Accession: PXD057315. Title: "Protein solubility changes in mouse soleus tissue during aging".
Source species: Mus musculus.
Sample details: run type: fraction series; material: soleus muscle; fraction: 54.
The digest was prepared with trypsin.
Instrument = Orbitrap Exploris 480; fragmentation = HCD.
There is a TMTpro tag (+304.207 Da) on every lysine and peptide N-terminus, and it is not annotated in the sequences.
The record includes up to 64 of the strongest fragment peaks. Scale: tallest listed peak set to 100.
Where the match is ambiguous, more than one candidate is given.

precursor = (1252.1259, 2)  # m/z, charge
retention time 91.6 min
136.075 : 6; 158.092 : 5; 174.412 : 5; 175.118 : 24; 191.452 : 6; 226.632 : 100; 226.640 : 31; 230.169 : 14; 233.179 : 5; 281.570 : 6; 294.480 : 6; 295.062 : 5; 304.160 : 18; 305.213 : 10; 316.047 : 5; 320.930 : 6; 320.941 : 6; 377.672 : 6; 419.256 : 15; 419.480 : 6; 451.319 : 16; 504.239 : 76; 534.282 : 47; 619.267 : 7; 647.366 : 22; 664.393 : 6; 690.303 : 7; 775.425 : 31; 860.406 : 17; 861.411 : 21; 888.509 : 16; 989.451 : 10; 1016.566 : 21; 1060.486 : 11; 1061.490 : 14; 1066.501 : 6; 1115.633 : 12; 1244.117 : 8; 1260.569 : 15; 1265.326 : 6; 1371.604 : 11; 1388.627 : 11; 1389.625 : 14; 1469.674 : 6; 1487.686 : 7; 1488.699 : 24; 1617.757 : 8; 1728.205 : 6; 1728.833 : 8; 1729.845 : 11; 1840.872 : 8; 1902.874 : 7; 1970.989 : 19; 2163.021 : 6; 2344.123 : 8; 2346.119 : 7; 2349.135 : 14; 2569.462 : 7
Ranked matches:
1) NDLQLQVQAEAEGLADAEER (99%)
Molecular formula: C98[13C]7H172N28[15N]2O40
Theoretical neutral mass: 2502.2523 Da
Explained intensity: 52%
Cleavages seen: 16 of 19
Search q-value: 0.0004
Source protein: Myosin-2 (Myh2, G3UW82)
Location: 892-911
Taxon: Mus musculus
Residues whose order the peaks leave open: A9-E10, G13-L14, A17-E18
Peak assignments:
y1-NH3: 158.092
y1: 175.118
y2: 304.160
whole tag: 305.213
b1: 419.256
y4: 504.239
b2: 534.282
y5: 619.267
b3: 647.366
y6: 690.303
b4: 775.425
y8: 860.406
b5: 888.509
y9: 989.451
b6: 1016.566
y10: 1060.486
b7: 1115.633
y12: 1260.569
y13-NH3: 1371.604
y13: 1388.627
y13 iso1: 1389.625
y14-H2O: 1469.674
y14: 1487.686
y16: 1728.833
y16 iso1: 1729.845